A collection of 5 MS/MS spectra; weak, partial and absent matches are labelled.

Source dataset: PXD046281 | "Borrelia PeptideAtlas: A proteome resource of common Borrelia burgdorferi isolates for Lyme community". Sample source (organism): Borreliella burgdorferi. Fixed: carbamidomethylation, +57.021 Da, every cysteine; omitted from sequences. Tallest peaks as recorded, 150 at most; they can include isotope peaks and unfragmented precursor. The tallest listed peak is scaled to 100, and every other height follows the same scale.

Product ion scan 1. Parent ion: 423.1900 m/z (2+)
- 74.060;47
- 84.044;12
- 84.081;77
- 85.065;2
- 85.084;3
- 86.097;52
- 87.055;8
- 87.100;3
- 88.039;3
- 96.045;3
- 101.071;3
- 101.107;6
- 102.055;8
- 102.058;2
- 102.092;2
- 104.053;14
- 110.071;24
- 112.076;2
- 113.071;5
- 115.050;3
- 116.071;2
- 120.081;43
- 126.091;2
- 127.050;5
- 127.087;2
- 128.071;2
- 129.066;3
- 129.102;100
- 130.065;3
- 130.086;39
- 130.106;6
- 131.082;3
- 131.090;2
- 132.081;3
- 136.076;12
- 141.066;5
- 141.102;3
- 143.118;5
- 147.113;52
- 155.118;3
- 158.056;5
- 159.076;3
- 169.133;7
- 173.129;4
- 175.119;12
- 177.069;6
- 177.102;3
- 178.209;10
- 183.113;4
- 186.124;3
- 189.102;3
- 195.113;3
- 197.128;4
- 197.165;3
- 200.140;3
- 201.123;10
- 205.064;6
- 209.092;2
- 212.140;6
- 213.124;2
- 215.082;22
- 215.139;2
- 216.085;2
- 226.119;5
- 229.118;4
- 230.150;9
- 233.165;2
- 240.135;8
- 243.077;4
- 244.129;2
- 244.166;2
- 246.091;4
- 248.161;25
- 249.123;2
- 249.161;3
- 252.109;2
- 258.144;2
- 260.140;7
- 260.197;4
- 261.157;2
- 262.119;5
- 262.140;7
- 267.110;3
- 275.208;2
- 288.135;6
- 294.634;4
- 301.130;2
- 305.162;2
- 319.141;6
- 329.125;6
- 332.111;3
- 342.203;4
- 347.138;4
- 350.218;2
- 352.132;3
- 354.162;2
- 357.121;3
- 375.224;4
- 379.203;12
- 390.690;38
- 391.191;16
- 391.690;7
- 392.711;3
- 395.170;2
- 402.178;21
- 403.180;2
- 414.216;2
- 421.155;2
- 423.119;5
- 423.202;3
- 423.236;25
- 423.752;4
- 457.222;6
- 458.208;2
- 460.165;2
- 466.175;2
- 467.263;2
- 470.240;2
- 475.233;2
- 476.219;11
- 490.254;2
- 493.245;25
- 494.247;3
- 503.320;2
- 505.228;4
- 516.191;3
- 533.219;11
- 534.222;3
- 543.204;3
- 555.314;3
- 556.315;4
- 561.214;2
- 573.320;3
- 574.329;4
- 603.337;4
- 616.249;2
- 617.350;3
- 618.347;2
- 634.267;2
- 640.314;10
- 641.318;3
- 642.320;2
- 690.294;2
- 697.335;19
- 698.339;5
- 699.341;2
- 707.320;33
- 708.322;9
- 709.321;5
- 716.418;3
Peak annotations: 147.113 y1, 248.161 y2, 379.203 y3, 493.245 y4, 640.314 y5, 697.335 y6, 205.064 b2, 352.132 b3, 466.175 b4, 129.102 y1-H2O, 130.086 y1-NH3, 230.150 y2-H2O, 475.233 y4-H2O, 476.219 y4-NH3, 141.066 b2-CH4SO, 288.135 b3-CH4SO, 402.178 b4-CH4SO, 533.219 b5-CH4SO, 634.267 b6-CH4SO, 177.069 a2, 390.690 p-CH4SO++, 319.141 int GFN, 329.125 int NMT-H2O, 347.138 int NMT, 74.060 immonium T, 84.081 immonium K-NH3, 87.055 immonium N, 101.107 immonium K, 104.053 immonium M, 120.081 immonium F, 85.084 immonium K-NH3 isotope, 130.106 y1-H2O isotope, 131.090 y1-NH3 isotope, 249.161 y2 isotope, 391.191 p-CH4SO++ isotope, 391.690 p-CH4SO++ 2nd isotope, 403.180 b4-CH4SO isotope, 494.247 y4 isotope, 534.222 b5-CH4SO isotope, 641.318 y5 isotope, 642.320 y5 2nd isotope, 698.339 y6 isotope, 699.341 y6 2nd isotope
Putative peptide: M[+15.9949]GFNMTK with an M+1 precursor
Assignment confidence: 99%
Alternatives: none
Mods: oxidation on M1
Explained intensity: 56%
Backbone bonds with an ion: 6 of 6

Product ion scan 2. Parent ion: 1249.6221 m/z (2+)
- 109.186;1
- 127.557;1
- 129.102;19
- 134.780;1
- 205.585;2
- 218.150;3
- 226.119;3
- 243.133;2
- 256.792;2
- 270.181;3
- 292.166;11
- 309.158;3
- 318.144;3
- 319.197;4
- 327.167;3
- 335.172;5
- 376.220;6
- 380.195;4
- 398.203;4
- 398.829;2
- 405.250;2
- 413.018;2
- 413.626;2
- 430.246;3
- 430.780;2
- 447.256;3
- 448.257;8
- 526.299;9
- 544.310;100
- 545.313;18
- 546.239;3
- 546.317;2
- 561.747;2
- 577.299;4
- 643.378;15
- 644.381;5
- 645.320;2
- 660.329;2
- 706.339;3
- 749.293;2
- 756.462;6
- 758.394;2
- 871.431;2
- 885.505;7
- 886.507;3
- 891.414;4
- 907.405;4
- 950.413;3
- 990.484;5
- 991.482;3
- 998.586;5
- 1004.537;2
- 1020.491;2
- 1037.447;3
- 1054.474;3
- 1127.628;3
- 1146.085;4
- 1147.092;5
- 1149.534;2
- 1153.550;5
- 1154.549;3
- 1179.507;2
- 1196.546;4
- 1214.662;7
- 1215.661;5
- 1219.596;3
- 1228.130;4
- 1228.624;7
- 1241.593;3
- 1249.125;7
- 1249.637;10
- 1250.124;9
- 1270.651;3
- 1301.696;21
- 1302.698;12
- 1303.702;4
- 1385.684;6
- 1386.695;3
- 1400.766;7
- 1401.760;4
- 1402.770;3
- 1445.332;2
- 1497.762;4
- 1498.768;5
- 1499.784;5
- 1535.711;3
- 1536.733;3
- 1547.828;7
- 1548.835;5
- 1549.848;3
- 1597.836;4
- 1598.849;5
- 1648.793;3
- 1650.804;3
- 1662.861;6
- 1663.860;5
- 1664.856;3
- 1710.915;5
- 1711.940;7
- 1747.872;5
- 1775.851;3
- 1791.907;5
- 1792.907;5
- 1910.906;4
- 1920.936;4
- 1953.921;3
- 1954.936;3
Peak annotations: 218.150 y2, 319.197 y3, 376.220 y4, 544.310 y6, 643.378 y7, 756.462 y8, 885.505 y9, 998.586 y10, 1127.628 y11, 1214.662 y12, 1301.696 y13, 1400.766 y14, 1547.828 y15, 1662.861 y16, 1791.907 y17, 1920.936 y18, 1146.085 y21++, 447.256 b3, 129.102 y1-H2O, 526.299 y6-H2O, 226.119 int PAG, 243.133 int IE, 327.167 int PAGT, 398.203 int PAGTA, 545.313 y6 isotope, 546.317 y6 2nd isotope, 644.381 y7 isotope, 886.507 y9 isotope, 1215.661 y12 isotope, 1302.698 y13 isotope, 1303.702 y13 2nd isotope, 1401.760 y14 isotope, 1402.770 y14 2nd isotope, 1548.835 y15 isotope, 1549.848 y15 2nd isotope, 1663.860 y16 isotope, 1664.856 y16 2nd isotope, 1792.907 y17 isotope
Putative peptide: [+42.0106]-YKIEEEDFVSSEIEIVPAGTAK with an M+2 precursor
Assignment confidence: 99%
Alternatives: none
Mods: acetylation on the N-terminus
Explained intensity: 57%
Backbone bonds with an ion: 18 of 21

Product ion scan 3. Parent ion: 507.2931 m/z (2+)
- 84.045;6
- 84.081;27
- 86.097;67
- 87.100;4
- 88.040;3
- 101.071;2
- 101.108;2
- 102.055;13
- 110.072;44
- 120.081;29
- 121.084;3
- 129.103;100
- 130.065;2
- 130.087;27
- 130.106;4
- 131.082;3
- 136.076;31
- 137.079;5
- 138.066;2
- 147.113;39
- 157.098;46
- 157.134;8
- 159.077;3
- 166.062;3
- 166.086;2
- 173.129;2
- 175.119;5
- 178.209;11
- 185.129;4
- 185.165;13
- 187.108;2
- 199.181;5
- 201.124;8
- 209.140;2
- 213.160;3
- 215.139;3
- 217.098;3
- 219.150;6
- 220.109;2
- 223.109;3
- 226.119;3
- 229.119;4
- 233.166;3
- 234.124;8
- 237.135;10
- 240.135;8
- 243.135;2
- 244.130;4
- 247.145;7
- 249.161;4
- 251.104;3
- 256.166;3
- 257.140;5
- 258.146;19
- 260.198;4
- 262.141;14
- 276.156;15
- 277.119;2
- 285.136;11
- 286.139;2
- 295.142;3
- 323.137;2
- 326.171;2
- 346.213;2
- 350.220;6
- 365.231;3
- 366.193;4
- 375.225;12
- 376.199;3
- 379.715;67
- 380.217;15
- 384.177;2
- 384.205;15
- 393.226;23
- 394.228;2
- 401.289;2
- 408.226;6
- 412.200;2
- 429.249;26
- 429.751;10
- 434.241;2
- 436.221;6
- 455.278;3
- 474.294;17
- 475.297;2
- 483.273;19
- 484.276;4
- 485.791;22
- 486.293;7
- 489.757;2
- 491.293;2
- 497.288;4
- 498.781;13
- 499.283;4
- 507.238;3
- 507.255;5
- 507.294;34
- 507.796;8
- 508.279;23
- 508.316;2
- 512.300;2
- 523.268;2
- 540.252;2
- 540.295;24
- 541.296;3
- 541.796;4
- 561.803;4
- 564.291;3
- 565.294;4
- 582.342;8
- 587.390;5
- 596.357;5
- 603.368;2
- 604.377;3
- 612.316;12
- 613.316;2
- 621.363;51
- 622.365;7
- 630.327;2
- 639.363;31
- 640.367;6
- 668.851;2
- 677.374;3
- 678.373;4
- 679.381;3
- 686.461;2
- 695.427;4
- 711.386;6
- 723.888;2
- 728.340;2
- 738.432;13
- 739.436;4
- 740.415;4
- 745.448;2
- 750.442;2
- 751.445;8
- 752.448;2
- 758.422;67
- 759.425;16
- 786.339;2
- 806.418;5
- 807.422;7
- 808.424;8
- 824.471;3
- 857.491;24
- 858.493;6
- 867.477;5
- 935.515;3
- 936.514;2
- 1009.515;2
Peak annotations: 147.113 y1, 276.156 y2, 375.225 y3, 474.294 y4, 621.363 y5, 758.422 y6, 379.715 y6++, 857.491 y7, 429.249 y7++, 129.103 y1-H2O, 130.087 y1-NH3, 258.146 y2-H2O, 740.415 y6-H2O, 201.124 int VE-CO, 209.140 int VH-CO, 219.150 int FV-CO, 229.119 int VE, 237.135 int VH, 247.145 int FV, 257.140 int HF-CO, 285.136 int HF, 346.213 int FVV, 384.205 int VHF, 483.273 int VHFV, 84.045 immonium E-H2O, 84.081 immonium K-NH3, 86.097 immonium L/I, 101.108 immonium K, 102.055 immonium E, 110.072 immonium H, 120.081 immonium F, 87.100 immonium L/I isotope, 121.084 immonium F isotope, 130.106 y1-H2O isotope, 286.139 int HF isotope, 380.217 y6++ isotope, 429.751 y7++ isotope, 475.297 y4 isotope, 484.276 int VHFV isotope, 622.365 y5 isotope, 759.425 y6 isotope, 858.493 y7 isotope
Putative peptide: [+42.0106]-IVHFVVEK with an M+1 precursor
Assignment confidence: 90%
Alternatives: none
Mods: acetylation on the N-terminus
Explained intensity: 56%
Backbone bonds with an ion: 7 of 7

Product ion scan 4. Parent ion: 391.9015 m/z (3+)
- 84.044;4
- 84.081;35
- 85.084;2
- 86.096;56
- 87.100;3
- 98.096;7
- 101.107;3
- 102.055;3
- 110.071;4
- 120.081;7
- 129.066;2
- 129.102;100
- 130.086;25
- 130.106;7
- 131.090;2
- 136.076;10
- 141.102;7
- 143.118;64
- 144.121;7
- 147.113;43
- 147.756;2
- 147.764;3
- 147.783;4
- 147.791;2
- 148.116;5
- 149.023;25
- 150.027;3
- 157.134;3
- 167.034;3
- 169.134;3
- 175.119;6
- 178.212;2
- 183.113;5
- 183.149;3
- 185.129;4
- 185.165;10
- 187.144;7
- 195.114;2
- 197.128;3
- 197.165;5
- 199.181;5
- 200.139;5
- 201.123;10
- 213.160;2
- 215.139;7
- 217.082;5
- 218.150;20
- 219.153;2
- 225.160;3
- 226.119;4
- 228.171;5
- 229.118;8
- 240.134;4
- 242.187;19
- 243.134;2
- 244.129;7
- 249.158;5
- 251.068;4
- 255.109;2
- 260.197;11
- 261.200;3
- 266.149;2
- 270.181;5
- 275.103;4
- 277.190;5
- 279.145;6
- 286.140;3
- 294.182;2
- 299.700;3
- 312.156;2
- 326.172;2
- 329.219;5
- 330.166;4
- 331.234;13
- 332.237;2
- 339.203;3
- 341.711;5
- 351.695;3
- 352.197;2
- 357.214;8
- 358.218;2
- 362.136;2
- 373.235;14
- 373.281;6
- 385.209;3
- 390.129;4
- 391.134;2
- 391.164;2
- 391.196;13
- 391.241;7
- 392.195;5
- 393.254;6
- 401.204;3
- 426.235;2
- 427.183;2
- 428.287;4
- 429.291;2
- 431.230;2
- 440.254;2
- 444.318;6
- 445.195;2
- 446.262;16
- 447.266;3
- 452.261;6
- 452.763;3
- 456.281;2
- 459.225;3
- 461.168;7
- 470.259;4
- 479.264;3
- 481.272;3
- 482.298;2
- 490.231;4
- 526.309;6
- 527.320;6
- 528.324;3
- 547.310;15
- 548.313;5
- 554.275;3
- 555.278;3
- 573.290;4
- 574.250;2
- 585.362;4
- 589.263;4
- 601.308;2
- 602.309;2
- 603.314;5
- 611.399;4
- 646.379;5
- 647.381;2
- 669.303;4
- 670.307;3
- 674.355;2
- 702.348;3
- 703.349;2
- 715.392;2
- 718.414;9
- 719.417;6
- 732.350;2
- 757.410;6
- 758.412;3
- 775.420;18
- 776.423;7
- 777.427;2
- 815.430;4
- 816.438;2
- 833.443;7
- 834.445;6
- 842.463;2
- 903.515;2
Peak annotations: no assignments
Putative peptide: no confident match

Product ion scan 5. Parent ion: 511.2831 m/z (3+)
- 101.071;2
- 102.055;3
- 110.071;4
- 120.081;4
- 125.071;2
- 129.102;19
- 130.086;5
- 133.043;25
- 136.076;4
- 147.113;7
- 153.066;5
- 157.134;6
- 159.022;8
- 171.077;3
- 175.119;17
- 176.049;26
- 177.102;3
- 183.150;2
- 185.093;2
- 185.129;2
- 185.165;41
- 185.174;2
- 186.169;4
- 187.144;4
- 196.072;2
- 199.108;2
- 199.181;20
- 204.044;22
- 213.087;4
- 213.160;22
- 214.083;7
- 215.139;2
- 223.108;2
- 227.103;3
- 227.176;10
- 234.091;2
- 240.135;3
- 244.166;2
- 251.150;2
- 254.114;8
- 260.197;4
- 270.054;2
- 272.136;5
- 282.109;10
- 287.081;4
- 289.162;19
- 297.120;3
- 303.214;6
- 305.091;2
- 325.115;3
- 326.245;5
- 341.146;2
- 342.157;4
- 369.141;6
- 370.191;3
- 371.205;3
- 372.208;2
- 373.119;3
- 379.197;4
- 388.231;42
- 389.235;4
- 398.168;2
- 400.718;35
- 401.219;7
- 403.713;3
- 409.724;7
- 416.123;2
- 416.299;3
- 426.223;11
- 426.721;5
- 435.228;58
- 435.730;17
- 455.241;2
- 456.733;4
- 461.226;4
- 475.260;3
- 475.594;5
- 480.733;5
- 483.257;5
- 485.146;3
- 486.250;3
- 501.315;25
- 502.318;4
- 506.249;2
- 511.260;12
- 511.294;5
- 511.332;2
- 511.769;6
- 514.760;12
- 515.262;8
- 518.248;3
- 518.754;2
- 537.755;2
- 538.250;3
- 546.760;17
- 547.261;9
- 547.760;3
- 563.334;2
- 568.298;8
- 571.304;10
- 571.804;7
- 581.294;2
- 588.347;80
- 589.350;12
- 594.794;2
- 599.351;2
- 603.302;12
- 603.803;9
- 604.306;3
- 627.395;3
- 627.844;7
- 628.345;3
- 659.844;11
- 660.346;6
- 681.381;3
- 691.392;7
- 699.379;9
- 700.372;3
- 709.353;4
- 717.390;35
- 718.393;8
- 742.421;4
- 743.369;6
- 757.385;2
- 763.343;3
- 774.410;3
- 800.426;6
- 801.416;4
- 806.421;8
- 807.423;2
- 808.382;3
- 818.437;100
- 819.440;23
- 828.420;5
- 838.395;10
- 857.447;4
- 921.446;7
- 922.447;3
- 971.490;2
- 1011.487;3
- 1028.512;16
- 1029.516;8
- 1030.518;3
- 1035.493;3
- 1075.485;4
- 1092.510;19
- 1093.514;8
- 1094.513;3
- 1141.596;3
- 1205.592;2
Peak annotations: 175.119 y1, 303.214 y2, 416.299 y3, 563.334 y4, 691.392 y5, 806.421 y6, 403.713 y6++, 921.446 y7, 461.226 y7++, 1035.493 y8, 518.248 y8++, 1092.510 y9, 546.760 y9++, 1205.592 y10, 603.302 y10++, 659.844 y11++, 213.160 b2, 326.245 b3, 627.395 y5-CH4SO, 742.421 y6-CH4SO, 857.447 y7-CH4SO, 971.490 y8-CH4SO, 486.250 y8-CH4SO++, 1028.512 y9-CH4SO, 1075.485 y9-NH3, 514.760 y9-CH4SO++, 537.755 y9-H2O++, 538.250 y9-NH3++, 1141.596 y10-CH4SO, 571.304 y10-CH4SO++, 594.794 y10-NH3++, 627.844 y11-CH4SO++, 185.165 a2, 101.071 immonium Q, 186.169 a2 isotope, 515.262 y9-CH4SO++ isotope, 518.754 y8++ isotope, 547.261 y9++ isotope, 547.760 y9++ 2nd isotope, 571.804 y10-CH4SO++ isotope, 603.803 y10++ isotope, 604.306 y10++ 2nd isotope, 628.345 y11-CH4SO++ isotope, 660.346 y11++ isotope, 807.423 y6 isotope, 922.447 y7 isotope, 1029.516 y9-CH4SO isotope, 1030.518 y9-CH4SO 2nd isotope, 1093.514 y9 isotope, 1094.513 y9 2nd isotope
Putative peptide: VILLGNDDQM[+15.9949]IKR with an M+1 precursor
Assignment confidence: 99%
Alternatives: none
Mods: oxidation on M10
Explained intensity: 28%
Backbone bonds with an ion: 11 of 12